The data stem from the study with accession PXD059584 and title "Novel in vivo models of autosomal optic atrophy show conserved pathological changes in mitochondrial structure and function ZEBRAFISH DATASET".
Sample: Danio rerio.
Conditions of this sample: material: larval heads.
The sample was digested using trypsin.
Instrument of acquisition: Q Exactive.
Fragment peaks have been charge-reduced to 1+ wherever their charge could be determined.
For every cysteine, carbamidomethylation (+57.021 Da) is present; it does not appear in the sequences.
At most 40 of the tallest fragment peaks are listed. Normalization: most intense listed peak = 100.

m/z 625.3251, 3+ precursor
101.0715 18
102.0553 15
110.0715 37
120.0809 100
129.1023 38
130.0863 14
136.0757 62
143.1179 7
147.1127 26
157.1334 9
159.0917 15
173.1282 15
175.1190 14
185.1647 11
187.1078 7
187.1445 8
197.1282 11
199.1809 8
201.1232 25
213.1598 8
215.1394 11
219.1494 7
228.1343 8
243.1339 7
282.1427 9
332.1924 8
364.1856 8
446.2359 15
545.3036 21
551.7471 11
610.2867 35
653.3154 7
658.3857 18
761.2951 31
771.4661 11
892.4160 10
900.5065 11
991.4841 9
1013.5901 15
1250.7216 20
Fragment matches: 147.1127 (y1+) | 892.4160 (y7+) | 991.4841 (y8+) | 129.1023 (y1-H2O+) | 130.0863 (y1-NH3+) | 653.3154 (b6-H2O+) | 101.0715 (a1+)
Proposed peptides:
1) QDLLNSLVVDLNQM[+15.9949]QK [tentative]
2) TVGERFFGSHKGAGAPGAK [doubtful]
Precursor neutral mass: 1872.953 Da